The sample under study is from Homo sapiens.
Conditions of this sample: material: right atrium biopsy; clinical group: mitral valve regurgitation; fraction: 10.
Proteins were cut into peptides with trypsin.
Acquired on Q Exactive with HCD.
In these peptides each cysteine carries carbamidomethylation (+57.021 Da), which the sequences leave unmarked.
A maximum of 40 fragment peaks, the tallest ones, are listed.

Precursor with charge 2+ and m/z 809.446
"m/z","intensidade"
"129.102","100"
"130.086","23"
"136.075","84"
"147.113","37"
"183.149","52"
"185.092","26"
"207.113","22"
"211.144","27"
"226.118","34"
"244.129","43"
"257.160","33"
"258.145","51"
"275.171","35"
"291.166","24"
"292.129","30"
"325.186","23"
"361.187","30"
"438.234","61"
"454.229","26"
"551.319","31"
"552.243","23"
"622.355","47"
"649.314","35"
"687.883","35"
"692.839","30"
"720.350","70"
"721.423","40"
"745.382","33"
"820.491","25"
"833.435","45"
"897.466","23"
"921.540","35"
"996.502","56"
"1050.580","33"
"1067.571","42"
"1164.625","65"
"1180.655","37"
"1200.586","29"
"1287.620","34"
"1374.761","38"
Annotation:
  129.102 y1-H2O
  130.086 y1-NH3
  136.075 imm(Y)
  147.113 y1
  183.149 PL-CO internal
  211.144 PL internal
  226.118 b2-H2O
  244.129 b2
  257.160 y2-H2O
  258.145 y2-NH3
  275.171 y2
  292.129 YQ internal
  325.186 PLN internal
  438.234 y3
  454.229 PLNE internal
  551.319 y4
  622.355 y5
  687.883 y12²⁺
  721.423 y6
  820.491 y7
  897.466 b8
  921.540 y8
  1050.580 y9
  1067.571 b10
  1164.625 y10
  1180.655 b11
  1374.761 y12
Ranked matches:
1. KDPLNETVVALYQK (high, 99%)
Theoretical neutral mass: 1616.8774 Da
Matched intensity: 71%
Bond coverage: 11 of 13
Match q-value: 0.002
Species: Homo sapiens
Observed mass: 1616.877 Da